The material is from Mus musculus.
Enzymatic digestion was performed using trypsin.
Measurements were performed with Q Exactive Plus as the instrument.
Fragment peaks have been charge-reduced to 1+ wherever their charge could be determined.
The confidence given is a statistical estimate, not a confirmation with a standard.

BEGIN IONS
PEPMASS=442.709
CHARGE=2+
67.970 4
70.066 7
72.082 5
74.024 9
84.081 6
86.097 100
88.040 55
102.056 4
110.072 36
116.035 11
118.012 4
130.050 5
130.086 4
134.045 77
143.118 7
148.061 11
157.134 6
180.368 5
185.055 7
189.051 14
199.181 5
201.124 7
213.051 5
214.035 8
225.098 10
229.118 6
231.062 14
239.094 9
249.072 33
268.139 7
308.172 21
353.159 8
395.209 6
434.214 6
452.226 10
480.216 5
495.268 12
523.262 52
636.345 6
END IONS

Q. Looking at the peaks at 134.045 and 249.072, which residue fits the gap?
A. Here the gap is 115.027, a match for aspartate (D) with its residue mass of 115.027.

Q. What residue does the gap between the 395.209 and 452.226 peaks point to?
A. The gap is 57.017, which matches glycine (G), residue mass 57.021.

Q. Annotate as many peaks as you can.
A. y1 +D (134.05), y2 +D (249.07), b3 +AVH (308.17), b4 +S (395.21), b5 +G (452.23), b6 +A (523.26), b7 +L (636.35), y1-H2O (116.04), y2-H2O (231.06), b5-H2O (434.21), a2 (143.12), a6 (495.27), int LD-CO (201.12), int HS (225.10), int LD (229.12), int HSGA (353.16), imm(V) (72.08), imm(L/I) (86.10), imm(D) (88.04), imm(H) (110.07)

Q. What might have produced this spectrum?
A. AVHSGALDD
Est. probability: 0.99
Close rivals: none in contention

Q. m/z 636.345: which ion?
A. m/z 636.345 is due to b7, that is, the first 7 residues (AVHSGAL), charge 1+.